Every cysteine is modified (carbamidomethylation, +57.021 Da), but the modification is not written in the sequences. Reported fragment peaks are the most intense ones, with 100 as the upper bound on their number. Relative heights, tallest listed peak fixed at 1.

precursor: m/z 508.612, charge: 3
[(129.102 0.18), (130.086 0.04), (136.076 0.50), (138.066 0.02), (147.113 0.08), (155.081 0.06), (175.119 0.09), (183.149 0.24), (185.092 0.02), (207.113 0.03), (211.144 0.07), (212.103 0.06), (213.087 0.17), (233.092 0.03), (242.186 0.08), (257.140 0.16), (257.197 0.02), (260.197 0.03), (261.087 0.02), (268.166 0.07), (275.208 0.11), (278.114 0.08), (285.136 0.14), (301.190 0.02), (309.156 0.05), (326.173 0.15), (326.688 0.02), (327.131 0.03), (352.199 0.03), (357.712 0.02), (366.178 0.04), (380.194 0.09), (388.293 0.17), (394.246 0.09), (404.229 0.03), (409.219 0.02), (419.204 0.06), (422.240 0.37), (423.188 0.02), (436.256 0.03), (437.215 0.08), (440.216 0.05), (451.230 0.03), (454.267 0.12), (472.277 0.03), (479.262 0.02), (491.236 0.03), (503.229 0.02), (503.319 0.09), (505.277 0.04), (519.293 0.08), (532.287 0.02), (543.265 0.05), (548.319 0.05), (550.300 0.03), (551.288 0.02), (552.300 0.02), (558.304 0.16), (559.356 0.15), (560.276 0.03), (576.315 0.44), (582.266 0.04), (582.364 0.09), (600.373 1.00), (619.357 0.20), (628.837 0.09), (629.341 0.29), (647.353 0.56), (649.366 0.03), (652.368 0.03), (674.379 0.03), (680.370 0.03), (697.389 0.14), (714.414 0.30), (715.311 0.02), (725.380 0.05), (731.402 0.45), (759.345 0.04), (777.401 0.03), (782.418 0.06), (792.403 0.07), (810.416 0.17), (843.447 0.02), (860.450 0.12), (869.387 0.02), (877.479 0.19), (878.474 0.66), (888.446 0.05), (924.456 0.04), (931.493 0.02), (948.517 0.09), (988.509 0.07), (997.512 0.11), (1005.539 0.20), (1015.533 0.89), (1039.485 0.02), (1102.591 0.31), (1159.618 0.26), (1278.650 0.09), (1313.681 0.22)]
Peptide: PLGPGPGAYNPDLKK [very strong]
Modified residues: none; Molecular formula: C70H110N18O20; Theoretical neutral mass: 1522.8144 Da; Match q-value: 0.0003; Protein: Uncharacterized protein (g.15500, A0A1B6F098); Order not shown by the fragments: P1-L2
Annotation:
147.11	y1
275.21	y2
388.29	y3
503.32	y4
600.37	y5
714.41	y6
357.71	y6(2+)
877.48	y7
948.52	y8
1005.54	y9
1102.59	y10
1159.62	y11
628.84	y12(2+)
1313.68	y13
211.14	b2
268.17	b3
422.24	b5
519.29	b6
576.32	b7
647.35	b8
810.42	b9
924.46	b10
129.10	y1-H2O
130.09	y1-NH3
257.20	y2-H2O
582.36	y5-H2O
697.39	y6-NH3
860.45	y7-NH3
931.49	y8-NH3
988.51	y9-NH3
404.23	b5-H2O
558.30	b7-H2O
629.34	b8-H2O
792.40	b9-H2O
183.15	a2
394.25	a5
548.32	a7
619.36	a8
782.42	a9
155.08	int GP
185.09	int PD-CO
212.10	int NP
213.09	int PD
242.19	int LK
278.11	int YN
309.16	int GPGP
326.17	int PDL
327.13	int NPD
380.19	int PGPGA
440.22	int NPDL
454.27	int PDLK
503.23	int PGAYN
136.08	Imm-Y

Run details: Sample details: organism: Cuerna striata; material: spermatostyles (pooled from several males); extract: SDS-PAGE gel slice, in-gel tryptic digest; fraction: gel slice 4. Protein cleavage by trypsin. These spectra were measured on Orbitrap Fusion Lumos.